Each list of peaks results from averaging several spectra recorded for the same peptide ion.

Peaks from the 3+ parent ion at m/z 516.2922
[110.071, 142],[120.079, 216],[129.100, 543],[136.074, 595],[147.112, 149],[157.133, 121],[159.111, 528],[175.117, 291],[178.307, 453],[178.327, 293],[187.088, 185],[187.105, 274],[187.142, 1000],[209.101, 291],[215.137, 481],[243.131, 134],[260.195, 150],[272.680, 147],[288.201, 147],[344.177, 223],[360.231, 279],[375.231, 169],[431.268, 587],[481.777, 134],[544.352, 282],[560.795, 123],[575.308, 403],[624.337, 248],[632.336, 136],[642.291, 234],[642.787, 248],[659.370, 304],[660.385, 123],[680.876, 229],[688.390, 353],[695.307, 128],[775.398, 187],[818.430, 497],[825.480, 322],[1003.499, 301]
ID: SVIKMTDLDLAGKR
P(correct): 0.99
Close rivals: -
Modified residues: none; Formula: C66H119N19O21S; Monoisotopic mass: 1545.8549 Da; From protein: Phosphoglycerate kinase (pgk, P0A799); Protein positions: 2-15
Peak labels: 159.111 [a2], 175.117 [y1], 187.105 [b2], 272.680 [y5^2], 360.231 [y3], 431.268 [y4], 544.352 [y5], 624.337 [y11^2], 659.370 [y6], 660.385 [y6+i], 680.876 [y12^2], 775.398 [b7], 1003.499 [b9]

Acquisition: Species: Escherichia coli. Dissociation method: HCD.